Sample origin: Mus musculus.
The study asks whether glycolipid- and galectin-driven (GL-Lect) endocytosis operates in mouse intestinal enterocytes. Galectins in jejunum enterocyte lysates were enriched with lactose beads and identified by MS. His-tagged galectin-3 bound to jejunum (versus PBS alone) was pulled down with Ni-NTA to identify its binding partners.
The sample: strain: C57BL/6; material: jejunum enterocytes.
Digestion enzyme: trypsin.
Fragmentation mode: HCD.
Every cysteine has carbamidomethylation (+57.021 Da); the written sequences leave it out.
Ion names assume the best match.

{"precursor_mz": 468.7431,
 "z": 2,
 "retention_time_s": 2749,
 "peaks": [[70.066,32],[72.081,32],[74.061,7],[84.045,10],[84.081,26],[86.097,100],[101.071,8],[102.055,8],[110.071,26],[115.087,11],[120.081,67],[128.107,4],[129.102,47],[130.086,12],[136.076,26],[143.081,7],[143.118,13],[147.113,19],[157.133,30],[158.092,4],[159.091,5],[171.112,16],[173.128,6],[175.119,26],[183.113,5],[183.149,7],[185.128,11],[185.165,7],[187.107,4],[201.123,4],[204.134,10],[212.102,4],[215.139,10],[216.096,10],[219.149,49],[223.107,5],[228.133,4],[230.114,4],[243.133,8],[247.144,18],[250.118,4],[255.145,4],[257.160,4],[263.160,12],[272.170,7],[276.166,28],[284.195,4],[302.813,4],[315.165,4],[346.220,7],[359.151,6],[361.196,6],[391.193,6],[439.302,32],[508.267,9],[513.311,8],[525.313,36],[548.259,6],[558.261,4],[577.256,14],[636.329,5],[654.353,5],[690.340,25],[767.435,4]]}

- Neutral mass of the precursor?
  Applying (m/z − 1.00728) × 2 yields 935.472 Da.

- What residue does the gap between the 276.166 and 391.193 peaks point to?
  Measured gap 115.027 versus residue mass 115.027: a match to aspartate (D).

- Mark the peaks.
  175.119: y1 +R
276.166: y2 +T
391.193: y3 +D
577.256: y5 +AD
690.340: y6 +I
247.144: b2 +FV
158.092: y1-17
219.149: a2
72.081: immonium V
74.061: immonium T
86.097: immonium L/I
120.081: immonium F

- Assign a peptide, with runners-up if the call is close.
  FVIADDTR (high)
Likely also present: VAIEPGVPR (2+, m/z 469.28): b2 171.112, y2 272.170, b3 284.195, y5 525.313, y6 654.353, y7 767.435